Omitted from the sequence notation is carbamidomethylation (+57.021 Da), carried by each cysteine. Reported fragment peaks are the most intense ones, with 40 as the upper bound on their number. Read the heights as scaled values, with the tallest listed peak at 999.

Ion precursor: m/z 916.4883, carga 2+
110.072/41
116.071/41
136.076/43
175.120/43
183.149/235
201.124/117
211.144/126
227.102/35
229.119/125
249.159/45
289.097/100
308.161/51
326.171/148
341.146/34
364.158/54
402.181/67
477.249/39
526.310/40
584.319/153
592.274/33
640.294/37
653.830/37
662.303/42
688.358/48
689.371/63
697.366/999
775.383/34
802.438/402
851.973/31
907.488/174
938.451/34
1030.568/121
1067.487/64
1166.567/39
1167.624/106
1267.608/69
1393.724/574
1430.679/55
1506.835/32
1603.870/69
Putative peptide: EVPIPEHIDIYHLTR
Est. probability: 0.99
Alternative assignments: nothing close
Mods: none
Formula: C84H130N22O24
Monoisotopic mass: 1830.9628 Da
Explained intensity: 84%
Measured neutral mass: 1830.962 Da
What each peak is: y(11)^2 (697.366) | y(11) (1393.724) | y(13)^2 (802.438) | int PI-28 (183.149) | precursor-18^2 (907.488) | y(9)^2 (584.319) | b(3) (326.171) | int PI (211.144) | b(2) (229.119) | y(8) (1030.568) | a(2) (201.124) | y(9) (1167.624) | y(13) (1603.870) | y(5) (689.371) | b(3)-18 (308.161) | y(11)-18^2 (688.358) | y(1) (175.120) | Y immonium (136.076) | H immonium (110.072) | y(4) (526.310) | int IPEH (477.249) | b(11)^2 (653.830) | int PE (227.102) | int PEHID (592.274) | y(12) (1506.835) | y(14)^2 (851.973)

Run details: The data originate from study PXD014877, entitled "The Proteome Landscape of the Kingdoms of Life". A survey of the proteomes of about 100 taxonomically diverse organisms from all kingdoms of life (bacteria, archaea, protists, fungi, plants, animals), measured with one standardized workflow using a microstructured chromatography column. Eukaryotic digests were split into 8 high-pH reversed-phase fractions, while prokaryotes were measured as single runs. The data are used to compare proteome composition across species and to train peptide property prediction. The sample: organism: Gallus gallus; fraction: high-pH fraction 7. Digestion protease: trypsin. Spectra from Q Exactive, fragmentation method HCD.